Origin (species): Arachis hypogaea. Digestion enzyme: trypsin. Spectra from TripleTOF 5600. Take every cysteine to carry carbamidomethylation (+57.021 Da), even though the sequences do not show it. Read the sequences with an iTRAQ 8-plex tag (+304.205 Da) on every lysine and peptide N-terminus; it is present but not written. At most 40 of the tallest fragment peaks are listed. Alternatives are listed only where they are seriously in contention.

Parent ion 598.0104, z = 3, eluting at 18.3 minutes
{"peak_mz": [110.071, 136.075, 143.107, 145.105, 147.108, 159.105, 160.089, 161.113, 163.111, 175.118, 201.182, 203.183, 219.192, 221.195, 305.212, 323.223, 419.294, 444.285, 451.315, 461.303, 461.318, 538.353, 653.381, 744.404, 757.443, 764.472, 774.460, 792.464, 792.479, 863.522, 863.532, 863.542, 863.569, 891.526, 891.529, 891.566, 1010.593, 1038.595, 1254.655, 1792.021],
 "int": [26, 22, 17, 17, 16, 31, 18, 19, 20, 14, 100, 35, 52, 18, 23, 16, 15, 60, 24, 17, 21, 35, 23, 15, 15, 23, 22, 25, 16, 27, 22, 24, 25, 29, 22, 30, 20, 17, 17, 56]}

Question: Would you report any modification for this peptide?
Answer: None to report.

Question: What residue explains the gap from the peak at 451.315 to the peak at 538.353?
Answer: The distance between the peaks is 87.038, which fits the residue mass of serine (S), 87.032.

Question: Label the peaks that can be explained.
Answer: 1792.021 precursor; 538.353 y2; 792.464 b4; 451.315 y1; 305.212 tag ion; 653.381 y3; 764.472 a4; 774.460 b4-H2O; 863.532 a5; 891.529 b5; 461.318 b1; 1254.655 b8; 1038.595 b6

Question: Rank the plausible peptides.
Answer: RPFSVFTDSK
Confidence: 0.99

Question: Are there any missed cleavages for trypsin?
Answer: None were missed.

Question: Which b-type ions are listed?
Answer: b1, b4, b5, b6 and b8.

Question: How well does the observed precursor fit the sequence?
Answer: m/z (calc) = 598.0120; error = -2.6 ppm.

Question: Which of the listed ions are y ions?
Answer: y1, y2 and y3.